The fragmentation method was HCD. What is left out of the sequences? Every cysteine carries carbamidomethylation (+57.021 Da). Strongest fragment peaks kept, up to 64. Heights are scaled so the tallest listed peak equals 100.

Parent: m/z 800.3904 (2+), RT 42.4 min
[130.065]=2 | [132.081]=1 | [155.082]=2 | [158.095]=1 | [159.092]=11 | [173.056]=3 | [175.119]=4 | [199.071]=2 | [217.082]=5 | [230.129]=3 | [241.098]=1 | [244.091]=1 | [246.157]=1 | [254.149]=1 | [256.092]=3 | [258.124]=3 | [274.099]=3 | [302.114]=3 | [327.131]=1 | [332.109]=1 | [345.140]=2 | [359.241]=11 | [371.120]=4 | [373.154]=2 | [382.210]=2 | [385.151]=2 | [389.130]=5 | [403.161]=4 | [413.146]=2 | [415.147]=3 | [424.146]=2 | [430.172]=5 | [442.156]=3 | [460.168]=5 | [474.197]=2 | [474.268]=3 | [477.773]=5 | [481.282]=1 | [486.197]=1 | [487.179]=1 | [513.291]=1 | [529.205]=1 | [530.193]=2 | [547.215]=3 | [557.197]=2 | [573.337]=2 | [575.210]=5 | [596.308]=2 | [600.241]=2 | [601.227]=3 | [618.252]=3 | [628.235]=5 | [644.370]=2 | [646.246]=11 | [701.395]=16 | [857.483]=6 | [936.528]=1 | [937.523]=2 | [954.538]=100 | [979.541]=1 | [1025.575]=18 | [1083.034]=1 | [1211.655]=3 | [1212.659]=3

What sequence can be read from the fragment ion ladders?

In neutral form, the 2+ precursor at m/z 800.3904 has a mass of 1598.766 Da.

Starting from water plus a proton (19.018), the y series reads from the C-terminus:
y1 175.119: +156.101 = R
y2 246.157: +71.038 = A
y3 359.241: +113.084 = L/I
y4 474.268: +115.027 = D
y5 573.337: +99.069 = V
y6 644.370: +71.033 = A
y7 701.395: +57.025 = G
y ion 857.483: +156.088 = a gap (could be R, or G + V, in either order)
y ion 954.538: +97.055 = P
y ion 1025.575: +71.037 = A
y ion 1211.655: +186.080 = W
Last y -> MH+ (whole peptide): 388.12 = unidentified residues

The b series goes from the N-terminus, and its starting value is a proton (1.007):
b2 173.056: +172.049 = a gap (could be D + G, in either order)
b4 389.130: +216.074 = a gap (could be D + T, or E + S, in either order)
b5 575.210: +186.080 = W
b6 646.246: +71.036 = A

Reading, N- to C-terminus: [172.049 Da][216.074 Da]WAP[156.088 Da]GAVDLAR (unresolved stretches are given as masses). L stands for leucine or isoleucine, which have the same mass.

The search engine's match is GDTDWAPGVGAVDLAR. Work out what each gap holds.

Gap 172.049 -> GD (172.048)
Gap 216.074 -> TD (216.075)
Gap 156.088 -> GV (156.090)
The peptide's calculated mass is 1598.769 Da.

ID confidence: 99%
Fragment ions: internal-PG (155.082), y1-17 (158.095), Imm-W (159.092), b2 (173.056), y1 (175.119), internal-DT-18 (199.071), internal-DT (217.082), internal-WA-28 (230.129), y2 (246.157), internal-PGV (254.149), b3-18 (256.092), internal-WA (258.124), internal-DW (302.114), internal-DTD (332.109), y3 (359.241), b4-18 (371.120), internal-DWA (373.154), internal-PGVGA (382.210), internal-TDW-18 (385.151), b4 (389.130), internal-TDW (403.161), internal-TDWA (474.197), y4 (474.268), y10(2+) (477.773), y11(2+) (513.291), a5 (547.215), b5-18 (557.197), y5 (573.337), b5 (575.210), a6 (618.252), b6-18 (628.235), y6 (644.370), b6 (646.246), y7 (701.395), y9 (857.483), y10-18 (936.528), y10 (954.538), y11 (1025.575), y12 (1211.655), y12+i (1212.659)